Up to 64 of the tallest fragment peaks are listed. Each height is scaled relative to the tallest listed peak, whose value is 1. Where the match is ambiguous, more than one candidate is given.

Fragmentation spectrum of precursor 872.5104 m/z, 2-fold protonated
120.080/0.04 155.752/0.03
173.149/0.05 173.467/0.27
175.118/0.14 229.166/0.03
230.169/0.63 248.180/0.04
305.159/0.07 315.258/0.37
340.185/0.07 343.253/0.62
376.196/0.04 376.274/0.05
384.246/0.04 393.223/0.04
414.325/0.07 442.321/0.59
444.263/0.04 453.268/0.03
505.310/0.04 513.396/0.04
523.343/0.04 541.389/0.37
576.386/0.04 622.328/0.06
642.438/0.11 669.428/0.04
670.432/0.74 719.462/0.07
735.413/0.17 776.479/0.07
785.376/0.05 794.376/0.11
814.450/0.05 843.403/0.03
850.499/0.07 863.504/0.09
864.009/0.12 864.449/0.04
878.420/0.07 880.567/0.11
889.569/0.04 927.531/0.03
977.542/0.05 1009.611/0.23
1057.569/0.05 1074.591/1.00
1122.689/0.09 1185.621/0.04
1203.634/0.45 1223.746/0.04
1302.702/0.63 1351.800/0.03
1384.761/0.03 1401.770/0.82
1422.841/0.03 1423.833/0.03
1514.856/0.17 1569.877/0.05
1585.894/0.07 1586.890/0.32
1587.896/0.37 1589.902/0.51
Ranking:
1) [TMT6plex]-IVVEPLELTQAFR: 0.99
Molecular formula: C78[13C]4H135N18[15N]O22
Calculated monoisotopic mass: 1743.0134 Da
Mass error: -4.1 ppm
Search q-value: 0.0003
Protein: NADH-ubiquinone oxidoreductase 30.4 kDa subunit-like protein (CTHT_0043400, G0S8U1)
Location: 243-255
Organism: Chaetomium thermophilum
Observed mass: 1743.006 Da
Interpreted peaks: 1074.591 (y9); 1401.770 (y12); 670.432 (b4); 1302.702 (y11); 230.169 (tag ion); 343.253 (b1); 442.321 (b2); 1203.634 (y10); 315.258 (a1); 541.389 (b3); 1009.611 (b7); 735.413 (y6); 175.118 (y1); 864.009 (precursor-H2O^2 isotope); 642.438 (a4); 880.567 (b6); 863.504 (precursor-H2O^2); 1122.689 (b8); 340.185 (int(EPL)); 414.325 (a2); 305.159 (y2-NH3); 622.328 (y5); 977.542 (y8); 1057.569 (y9-NH3); 1185.621 (y10-H2O); 1223.746 (b9); 864.449 (y7); 120.080 (immonium F); 513.396 (a3); 376.196 (y3-NH3); 393.223 (y3); 1423.833 (b11 isotope); 1351.800 (b10); 453.268 (int(PLEL)); 1422.841 (b11)

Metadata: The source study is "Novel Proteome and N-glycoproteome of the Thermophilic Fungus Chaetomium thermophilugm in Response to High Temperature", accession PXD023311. The origin of the sample is Thermochaetoides thermophila. Sample conditions: strain: CGMCC 3.17990; material: mycelium; medium: CCM medium; time: 3 days growth; temperature: 30, 50 and 55 °C mixed in one TMT set; fraction: 13. The peptides result from digestion with trypsin. Which instrument and fragmentation? Q Exactive Plus and HCD.